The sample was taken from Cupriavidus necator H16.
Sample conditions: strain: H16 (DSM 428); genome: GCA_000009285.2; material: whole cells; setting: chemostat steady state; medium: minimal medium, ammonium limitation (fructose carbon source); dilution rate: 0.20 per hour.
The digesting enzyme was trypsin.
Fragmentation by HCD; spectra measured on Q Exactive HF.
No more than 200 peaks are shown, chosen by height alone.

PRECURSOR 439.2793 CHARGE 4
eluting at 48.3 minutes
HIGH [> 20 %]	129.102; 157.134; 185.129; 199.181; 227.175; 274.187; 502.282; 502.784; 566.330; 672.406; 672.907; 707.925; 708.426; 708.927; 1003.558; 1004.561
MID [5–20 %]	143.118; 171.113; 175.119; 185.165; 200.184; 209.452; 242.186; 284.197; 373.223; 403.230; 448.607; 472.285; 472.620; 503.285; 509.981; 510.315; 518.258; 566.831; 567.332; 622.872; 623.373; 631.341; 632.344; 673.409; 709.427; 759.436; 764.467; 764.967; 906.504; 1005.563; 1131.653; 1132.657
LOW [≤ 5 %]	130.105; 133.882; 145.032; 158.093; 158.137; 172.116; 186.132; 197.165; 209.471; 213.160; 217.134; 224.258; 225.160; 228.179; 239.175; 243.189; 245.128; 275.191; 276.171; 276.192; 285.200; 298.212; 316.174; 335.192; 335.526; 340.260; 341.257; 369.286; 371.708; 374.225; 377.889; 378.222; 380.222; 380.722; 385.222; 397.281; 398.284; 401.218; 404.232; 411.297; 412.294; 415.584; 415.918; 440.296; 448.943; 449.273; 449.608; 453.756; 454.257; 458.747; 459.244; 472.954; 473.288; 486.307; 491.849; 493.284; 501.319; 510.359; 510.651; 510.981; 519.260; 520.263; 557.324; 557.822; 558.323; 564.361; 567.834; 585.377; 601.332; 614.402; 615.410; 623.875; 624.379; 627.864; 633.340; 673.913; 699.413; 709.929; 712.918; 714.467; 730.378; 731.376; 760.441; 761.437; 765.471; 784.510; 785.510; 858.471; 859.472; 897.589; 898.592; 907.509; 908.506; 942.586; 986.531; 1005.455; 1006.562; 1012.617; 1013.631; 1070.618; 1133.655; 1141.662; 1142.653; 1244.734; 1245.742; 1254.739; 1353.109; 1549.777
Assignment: LIIAVIKPFKLDEVR (confidence 99%)
Elemental formula: C84H144N20O20
Calculated mass: 1753.0866 Da
Error: +0.9 ppm
Share of listed intensity explained: 89%
Backbone bonds with an ion: 13 of 14
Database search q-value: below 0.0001
Annotated peaks: 175.12 [y1]; 274.19 [y2]; 403.23 [y3]; 518.26 [y4]; 631.34 [y5]; 316.17 [y5++]; 759.44 [y6]; 380.22 [y6++]; 906.50 [y7]; 453.76 [y7++]; 1003.56 [y8]; 502.28 [y8++]; 335.19 [y8+++]; 1131.65 [y9]; 566.33 [y9++]; 377.89 [y9+++]; 1244.73 [y10]; 622.87 [y10++]; 415.58 [y10+++]; 672.41 [y11++]; 448.61 [y11+++]; 707.93 [y12++]; 472.29 [y12+++]; 764.47 [y13++]; 509.98 [y13+++]; 227.18 [b2]; 340.26 [b3]; 411.30 [b4]; 158.09 [y1-NH3]; 385.22 [y3-H2O]; 371.71 [y6-NH3++]; 986.53 [y8-NH3]; 557.32 [y9-H2O++]; 557.82 [y9-NH3++]; 699.41 [y12-NH3++]; 199.18 [a2]; 143.12 [internal-AV-CO]; 157.13 [internal-IA-CO]; 171.11 [internal-AV]; 185.13 [internal-IA]; 185.17 [internal-VI-CO]; 213.16 [internal-VI]; 217.13 [internal-PF-CO]; 242.19 [internal-IK]; 245.13 [internal-PF]; 276.17 [internal-FK]; 284.20 [internal-IAV]; 298.21 [internal-IIA]; 341.26 [internal-VIK]; 373.22 [internal-KPF]; 397.28 [internal-IIAV]; 412.29 [internal-AVIK]; 486.31 [internal-IKPF]; 501.32 [internal-KPFK]; 601.33 [internal-PFKLD]; 730.38 [internal-PFKLDE]; 158.14 [internal-IA-CO 13C]; 172.12 [internal-AV 13C]; 186.13 [internal-IA 13C]; 200.18 [a2 13C]; 228.18 [b2 13C]; 243.19 [internal-IK 13C]; 275.19 [y2 13C]; 276.19 [y2 13C2]; 285.20 [internal-IAV 13C]; 335.53 [y8+++ 13C]; 374.23 [internal-KPF 13C]; 378.22 [y9+++ 13C]; 380.72 [y6++ 13C]; 398.28 [internal-IIAV 13C]; 404.23 [y3 13C]; 415.92 [y10+++ 13C]; 448.94 [y11+++ 13C]; 449.27 [y11+++ 13C2]; 449.61 [y11+++ 13C3]; 454.26 [y7++ 13C]; 472.62 [y12+++ 13C]; 472.95 [y12+++ 13C2]; 473.29 [y12+++ 13C3]; 502.78 [y8++ 13C]; 503.29 [y8++ 13C2]; 510.32 [y13+++ 13C]; 510.65 [y13+++ 13C2]; 510.98 [y13+++ 13C3]; 519.26 [y4 13C]; 520.26 [y4 13C2]; 558.32 [y9-NH3++ 13C]; 566.83 [y9++ 13C]; 567.33 [y9++ 13C2]; 567.83 [y9++ 13C3]; 623.37 [y10++ 13C]; 623.88 [y10++ 13C2]; 624.38 [y10++ 13C3]; 632.34 [y5 13C]; 672.91 [y11++ 13C]; 673.41 [y11++ 13C2]; 673.91 [y11++ 13C3]; 708.43 [y12++ 13C]; 708.93 [y12++ 13C2]; 709.43 [y12++ 13C3]; 731.38 [internal-PFKLDE 13C]; 760.44 [y6 13C]; 764.97 [y13++ 13C]; 765.47 [y13++ 13C2]; 907.51 [y7 13C]; 908.51 [y7 13C2]; 1004.56 [y8 13C]; 1005.56 [y8 13C2]; 1006.56 [y8 13C3]; 1132.66 [y9 13C]; 1133.66 [y9 13C2]; 1245.74 [y10 13C]